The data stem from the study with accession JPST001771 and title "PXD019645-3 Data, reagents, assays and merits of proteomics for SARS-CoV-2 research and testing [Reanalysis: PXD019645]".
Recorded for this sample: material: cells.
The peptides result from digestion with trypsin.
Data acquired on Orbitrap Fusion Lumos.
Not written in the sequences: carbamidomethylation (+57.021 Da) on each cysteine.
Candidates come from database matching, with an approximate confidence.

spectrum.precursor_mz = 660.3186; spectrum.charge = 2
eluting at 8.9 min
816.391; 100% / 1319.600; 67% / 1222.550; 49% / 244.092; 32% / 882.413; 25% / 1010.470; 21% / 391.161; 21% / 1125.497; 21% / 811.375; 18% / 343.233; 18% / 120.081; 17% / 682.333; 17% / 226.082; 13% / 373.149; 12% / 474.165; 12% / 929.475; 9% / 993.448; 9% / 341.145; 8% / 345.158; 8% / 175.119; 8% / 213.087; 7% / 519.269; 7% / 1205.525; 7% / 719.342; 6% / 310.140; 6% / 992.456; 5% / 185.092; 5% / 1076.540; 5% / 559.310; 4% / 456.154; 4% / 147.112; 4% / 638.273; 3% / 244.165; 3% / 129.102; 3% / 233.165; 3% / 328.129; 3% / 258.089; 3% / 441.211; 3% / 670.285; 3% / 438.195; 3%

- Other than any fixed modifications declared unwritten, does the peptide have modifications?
  No modifications to list.

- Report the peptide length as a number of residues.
  11 residues.

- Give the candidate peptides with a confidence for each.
  #1 ENFIPCSEPVK - 0.99

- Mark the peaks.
  147.112 y1 | 343.233 y3 | 559.310 y5 | 719.342 y6 | 816.391 y7 | 929.475 y8 | 1076.540 y9 | 244.092 b2 | 391.161 b3 | 129.102 y1-H2O | 226.082 b2-H2O | 373.149 b3-H2O | 258.089 int. PC | 474.165 int. PCSE | 670.285 int. PCSEPV | 120.081 imm. F

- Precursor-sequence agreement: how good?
  Taking 660.3186 as the calculated m/z, the error equals -0.1 ppm.

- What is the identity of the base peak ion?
  It is y7 at m/z 816.391: the last 7 residues (PCSEPVK), charge 1+.

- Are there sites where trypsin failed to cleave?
  There are none.